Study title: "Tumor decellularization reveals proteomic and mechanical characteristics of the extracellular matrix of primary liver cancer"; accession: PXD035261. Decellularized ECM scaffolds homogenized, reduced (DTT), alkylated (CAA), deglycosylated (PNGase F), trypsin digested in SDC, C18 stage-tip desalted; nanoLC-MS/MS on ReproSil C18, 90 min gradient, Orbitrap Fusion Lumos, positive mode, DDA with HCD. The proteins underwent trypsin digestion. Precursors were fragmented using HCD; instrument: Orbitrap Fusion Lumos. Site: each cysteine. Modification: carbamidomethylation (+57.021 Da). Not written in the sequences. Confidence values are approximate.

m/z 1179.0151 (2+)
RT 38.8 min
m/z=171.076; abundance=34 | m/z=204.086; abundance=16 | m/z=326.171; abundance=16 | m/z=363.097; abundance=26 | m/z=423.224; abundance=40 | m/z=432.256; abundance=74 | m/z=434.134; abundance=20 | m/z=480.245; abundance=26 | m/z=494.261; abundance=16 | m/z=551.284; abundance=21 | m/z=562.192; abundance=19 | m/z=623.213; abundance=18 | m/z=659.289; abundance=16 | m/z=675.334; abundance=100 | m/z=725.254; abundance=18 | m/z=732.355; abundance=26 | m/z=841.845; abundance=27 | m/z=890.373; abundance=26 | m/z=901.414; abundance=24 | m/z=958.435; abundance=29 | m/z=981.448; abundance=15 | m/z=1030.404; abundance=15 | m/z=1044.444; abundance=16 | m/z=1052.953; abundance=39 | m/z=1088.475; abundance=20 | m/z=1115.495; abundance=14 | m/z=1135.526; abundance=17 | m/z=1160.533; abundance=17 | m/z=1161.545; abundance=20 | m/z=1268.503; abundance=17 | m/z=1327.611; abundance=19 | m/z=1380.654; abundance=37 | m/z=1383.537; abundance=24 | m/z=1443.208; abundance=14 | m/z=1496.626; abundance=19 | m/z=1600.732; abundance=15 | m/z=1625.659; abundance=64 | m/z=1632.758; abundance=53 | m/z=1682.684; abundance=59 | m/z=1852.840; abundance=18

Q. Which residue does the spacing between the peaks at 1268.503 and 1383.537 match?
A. A difference of 115.034 is observed; it matches aspartate (D), residue mass 115.027.

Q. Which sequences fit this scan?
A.
1. CSDAAGYPHATHDLEGPPLDAY (0.99)

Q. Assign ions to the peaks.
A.
y6 675.334
b15 1625.659
b16 1682.684
y15 1632.758
int PPLD 423.224
b20 2+ 1052.953
y13-H2O 1380.654
b16 2+ 841.845
b17 2+ 890.373
y7 732.355
b3 363.097
b13 1383.537
b21 2+ 1088.475
b4 434.134
b6 562.192
b14 1496.626
y12 1327.611
b7 725.254
y17 1852.840
b12 1268.503
int PPLDA 494.261
int PLD 326.171
int PHATHD 659.289
b10 1030.404

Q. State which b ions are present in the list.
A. b3, b4, b6, b7, b10, b12, b13, b14, b15, b16, b17, b20 and b21.

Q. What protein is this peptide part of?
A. Poly(rC)-binding protein 1 (PCBP1, Q15365), residues 201 to 222.

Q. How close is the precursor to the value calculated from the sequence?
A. Since the calculated m/z is 1179.0106, the error works out to +3.8 ppm.